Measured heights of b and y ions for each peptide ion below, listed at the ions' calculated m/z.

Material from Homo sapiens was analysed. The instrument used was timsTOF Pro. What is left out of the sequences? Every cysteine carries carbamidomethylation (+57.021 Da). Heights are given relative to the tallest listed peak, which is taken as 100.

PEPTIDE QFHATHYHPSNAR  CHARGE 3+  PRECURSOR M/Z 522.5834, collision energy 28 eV
341.175	52 <y6^2>
360.199	40 <y3>
447.231	15 <y4>
484.230	27 <b4>
541.760	37 <y9^2>
544.284	100 <y5>
577.279	42 <y10^2>
585.278	27 <b5>
645.808	25 <y11^2>
660.797	15 <b11^2>
681.343	33 <y6>
719.342	15 <y12^2>
722.337	8 <b6>
844.406	10 <y7>
981.465	19 <y8>
1082.513	4 <y9>
1153.550	12 <y10>

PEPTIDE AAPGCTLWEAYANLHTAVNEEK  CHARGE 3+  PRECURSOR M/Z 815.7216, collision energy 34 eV
297.156	75 <b4>
520.772	57 <y9^2>
558.234	25 <b6>
613.312	37 <y11^2>
671.318	13 <b7>
689.346	46 <y6>
790.394	24 <y7>
794.884	50 <y14^2>
887.923	76 <y15^2>
927.453	55 <y8>
944.465	67 <y16^2>
994.989	95 <y17^2>
1075.005	100 <y18^2>
1103.515	66 <y19^2>
1152.042	58 <y20^2>

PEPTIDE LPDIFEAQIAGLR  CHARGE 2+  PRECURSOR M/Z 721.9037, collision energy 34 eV
288.203	7 <y2>
326.171	100 <b3>
345.224	37 <y3>
416.262	44 <y4>
439.255	77 <b4>
529.346	60 <y5>
586.324	31 <b5>
657.404	40 <y6>
715.366	27 <b6>
728.441	74 <y7>
786.403	5 <b7>
857.484	60 <y8>
914.462	14 <b8>
1004.552	95 <y9>
1027.546	3 <b9>
1098.583	11 <b10>
1117.636	30 <y10>
1155.604	8 <b11>
1232.663	40 <y11>
1268.688	6 <b12>
1329.716	15 <y12>

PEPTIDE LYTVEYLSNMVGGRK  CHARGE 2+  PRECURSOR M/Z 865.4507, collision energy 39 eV
277.155	67 <b2>
360.235	92 <y3>
378.202	11 <b3>
417.257	76 <y4>
477.271	11 <b4>
516.325	47 <y5>
606.313	100 <b5>
647.366	69 <y6>
761.409	61 <y7>
769.377	11 <b6>
848.441	26 <y8>
961.525	33 <y9>
1124.588	20 <y10>
1253.631	40 <y11>
1352.699	10 <y12>
1453.747	26 <y13>

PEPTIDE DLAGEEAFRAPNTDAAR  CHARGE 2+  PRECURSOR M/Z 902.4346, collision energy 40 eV
317.193	100 <y3>
686.299	21 <b7>
815.401	94 <y8>
833.368	71 <b8>
989.469	77 <b9>
1487.676	46 <b14>

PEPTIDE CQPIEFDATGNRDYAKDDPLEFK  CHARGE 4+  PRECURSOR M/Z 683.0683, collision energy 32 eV
289.096	100 <b2>
294.181	50 <y2>
317.184	61 <y5^2>
423.224	9 <y3>
496.258	25 <y8^2>
499.233	68 <b4>
536.308	44 <y4>
613.309	75 <y10^2>
628.276	20 <b5>
633.361	46 <y5>
748.388	58 <y6>
775.344	36 <b6>
834.405	47 <y14^2>
863.415	19 <y7>
869.878	38 <b15^2>
884.929	8 <y15^2>
920.447	10 <y16^2>
933.926	50 <b16^2>
977.961	88 <y17^2>
991.509	20 <y8>
1051.495	49 <y18^2>
1062.547	23 <y9>
1116.016	46 <y19^2>
1667.712	19 <b14>

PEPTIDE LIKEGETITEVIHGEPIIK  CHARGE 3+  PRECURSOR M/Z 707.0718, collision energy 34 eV
397.232	18 <y7^2>
453.774	27 <y8^2>
470.334	55 <y4>
484.313	8 <b4>
503.308	47 <y9^2>
541.334	11 <b5>
557.803	26 <b10^2>
607.337	100 <b11^2>
656.398	40 <y6>
670.377	41 <b6>
674.895	54 <y12^2>
725.419	43 <y13^2>
732.409	10 <b13^2>
760.920	69 <b14^2>
771.425	58 <b7>
793.457	99 <y7>
818.451	19 <y15^2>
825.441	65 <b15^2>
873.967	35 <b16^2>
882.973	58 <y16^2>
906.541	53 <y8>
930.509	46 <b17^2>
947.020	84 <y17^2>
987.051	72 <b18^2>
1003.562	35 <y18^2>
1005.609	41 <y9>
1114.599	8 <b10>
1134.652	20 <y10>
1213.667	34 <b11>
1235.699	28 <y11>
1326.751	31 <b12>
1649.875	18 <b15>

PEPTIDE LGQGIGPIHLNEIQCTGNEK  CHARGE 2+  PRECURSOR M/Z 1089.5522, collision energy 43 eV
526.298	100 <b6>
736.435	76 <b8>
873.494	26 <b9>
986.578	74 <b10>
1192.526	26 <y10>

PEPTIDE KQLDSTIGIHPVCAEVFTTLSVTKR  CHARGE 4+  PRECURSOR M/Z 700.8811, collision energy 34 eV
257.161	15 <b2>
352.227	29 <y6^2>
370.245	11 <b3>
402.751	35 <y7^2>
404.262	29 <y3>
453.274	48 <y8^2>
485.272	44 <b4>
503.330	48 <y4>
526.809	15 <y9^2>
547.304	14 <b10^2>
576.343	21 <y10^2>
590.362	100 <y5>
595.830	36 <b11^2>
640.864	42 <y11^2>
645.364	39 <b12^2>
703.446	44 <y6>
725.380	25 <b13^2>
756.398	31 <y13^2>
804.494	21 <y7>
825.419	14 <b15^2>
843.457	36 <b8>
854.459	34 <y15^2>
874.954	69 <b16^2>
905.541	33 <y8>
922.988	6 <y16^2>
948.488	13 <b17^2>
956.541	32 <b9>
999.012	40 <b18^2>
1052.610	12 <y9>
1093.600	31 <b10>
1151.678	28 <y10>
1289.721	22 <b12>
1351.758	12 <y12>

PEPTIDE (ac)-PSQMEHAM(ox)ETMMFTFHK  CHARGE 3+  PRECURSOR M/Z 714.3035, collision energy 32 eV
284.172	100 <y2>
431.240	64 <y3>
471.222	62 <y7^2>
521.746	70 <y8^2>
532.288	29 <y4>
550.213	75 <b9^2>
679.356	24 <y5>
810.397	40 <y6>
941.437	21 <y7>
1042.485	35 <y8>
1171.527	9 <y9>
1200.466	42 <b10>
1526.659	37 <y12>
1609.615	20 <b13>